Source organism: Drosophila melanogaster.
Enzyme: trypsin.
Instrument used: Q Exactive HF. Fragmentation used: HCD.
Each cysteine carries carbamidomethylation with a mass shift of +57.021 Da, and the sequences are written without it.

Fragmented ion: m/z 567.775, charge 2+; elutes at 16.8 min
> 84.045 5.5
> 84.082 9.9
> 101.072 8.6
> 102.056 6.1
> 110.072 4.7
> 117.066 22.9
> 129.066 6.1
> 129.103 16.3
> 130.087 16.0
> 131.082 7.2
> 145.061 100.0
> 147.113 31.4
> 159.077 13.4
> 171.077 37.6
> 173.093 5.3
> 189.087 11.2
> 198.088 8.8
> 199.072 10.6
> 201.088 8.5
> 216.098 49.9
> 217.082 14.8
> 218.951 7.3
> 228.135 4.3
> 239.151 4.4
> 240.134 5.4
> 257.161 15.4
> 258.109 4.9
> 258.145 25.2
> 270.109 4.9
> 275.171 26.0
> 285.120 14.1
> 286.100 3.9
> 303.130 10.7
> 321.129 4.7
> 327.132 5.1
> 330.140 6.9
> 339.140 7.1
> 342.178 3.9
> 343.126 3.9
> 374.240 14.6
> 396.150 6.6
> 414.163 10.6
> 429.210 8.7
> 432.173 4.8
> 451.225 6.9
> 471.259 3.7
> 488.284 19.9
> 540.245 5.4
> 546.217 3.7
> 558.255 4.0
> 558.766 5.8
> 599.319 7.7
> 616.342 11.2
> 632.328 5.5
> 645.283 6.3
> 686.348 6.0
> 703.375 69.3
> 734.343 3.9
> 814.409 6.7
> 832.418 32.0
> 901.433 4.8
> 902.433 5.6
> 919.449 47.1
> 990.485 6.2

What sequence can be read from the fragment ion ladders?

From precursor m/z 567.775 and charge 2+, the neutral mass comes to 1133.535 Da.

The y ladder begins at 19.018 (water plus a proton) and is read from the C-terminus:
y1 147.113: +128.095 = K
y2 275.171: +128.058 = Q
y3 374.240: +99.069 = V
y4 488.284: +114.044 = N
y5 616.342: +128.058 = Q
y6 703.375: +87.033 = S
y7 832.418: +129.043 = E
y8 919.449: +87.031 = S
y9 990.485: +71.036 = A
From: last y ion; to: whole peptide (MH+); difference: 144.06 = a gap (could be G + S, in either order)

From a start of one proton (1.007), the b ions read from the N-terminal end:
b2 145.061: +144.054 = a gap (could be G + S, in either order)
b3 216.098: +71.037 = A
b4 303.130: +87.032 = S
b5 432.173: +129.043 = E

From these steps alone: <144.054>ASESQNVQK.

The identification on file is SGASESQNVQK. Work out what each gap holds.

144.054 Da is SG, whose residues add up to 144.053.
Total: 1133.531 Da calculated, 1133.535 Da from the precursor.

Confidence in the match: high
Fragment ions:
147.113 y1+
275.171 y2+
374.240 y3+
488.284 y4+
616.342 y5+
703.375 y6+
832.418 y7+
919.449 y8+
990.485 y9+
145.061 b2+
216.098 b3+
303.130 b4+
432.173 b5+
129.103 y1-H2O+
130.087 y1-NH3+
257.161 y2-H2O+
258.145 y2-NH3+
471.259 y4-NH3+
599.319 y5-NH3+
686.348 y6-NH3+
814.409 y7-H2O+
901.433 y8-H2O+
451.225 y8-H2O++
198.088 b3-H2O+
285.120 b4-H2O+
414.163 b5-H2O+
117.066 a2+
558.766 p-H2O++
129.066 int(GA)
131.082 int(AS-CO)
159.077 int(AS)
189.087 int(SE-CO)
199.072 int(SE-H2O)
217.082 int(SE)
228.135 int(VQ)
330.140 int(SQN)
342.178 int(QNV)
429.210 int(SQNV)
84.045 imm E-H2O
84.082 imm K-NH3
101.072 imm Q
102.056 imm E